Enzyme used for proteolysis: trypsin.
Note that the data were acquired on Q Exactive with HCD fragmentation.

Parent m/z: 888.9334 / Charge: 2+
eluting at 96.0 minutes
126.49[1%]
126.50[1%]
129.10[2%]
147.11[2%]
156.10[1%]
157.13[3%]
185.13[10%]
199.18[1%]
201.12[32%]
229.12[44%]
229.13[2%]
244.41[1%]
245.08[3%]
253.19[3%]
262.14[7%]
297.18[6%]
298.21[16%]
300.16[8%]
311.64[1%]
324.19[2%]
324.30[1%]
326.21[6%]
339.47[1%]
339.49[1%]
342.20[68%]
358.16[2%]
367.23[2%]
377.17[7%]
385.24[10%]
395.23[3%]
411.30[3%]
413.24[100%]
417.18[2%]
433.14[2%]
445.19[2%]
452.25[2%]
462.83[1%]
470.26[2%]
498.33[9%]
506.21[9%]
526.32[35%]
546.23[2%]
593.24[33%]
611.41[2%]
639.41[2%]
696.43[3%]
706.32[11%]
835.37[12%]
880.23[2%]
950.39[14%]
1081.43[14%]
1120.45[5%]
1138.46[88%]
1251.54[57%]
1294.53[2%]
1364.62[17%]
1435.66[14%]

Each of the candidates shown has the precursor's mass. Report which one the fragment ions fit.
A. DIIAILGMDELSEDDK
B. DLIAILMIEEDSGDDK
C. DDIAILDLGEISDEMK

Which one? A, DIIAILGMDELSEDDK. Count the b and y ions that match: 19 for A, 12 for B and 1 for C.

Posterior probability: 0.99
Fragment assignments: y1-H2O 129.10 | y1 147.11 | int(IA-CO) 157.13 | int(IA) 185.13 | a2 201.12 | b2 229.12 | int(DE) 245.08 | y2 262.14 | int(IIA) 298.21 | b3-H2O 324.19 | b3 342.20 | int(DEL) 358.16 | y3 377.17 | a4 385.24 | b4-H2O 395.23 | int(IIAI) 411.30 | b4 413.24 | int(LGMD) 417.18 | int(GMDE) 433.14 | int(DELS) 445.19 | a5 498.33 | y4 506.21 | b5 526.32 | y5 593.24 | a6 611.41 | b6 639.41 | b7 696.43 | y6 706.32 | y7 835.37 | y8 950.39 | y9 1081.43 | y10-H2O 1120.45 | y10 1138.46 | y11 1251.54 | y12 1364.62 | y13 1435.66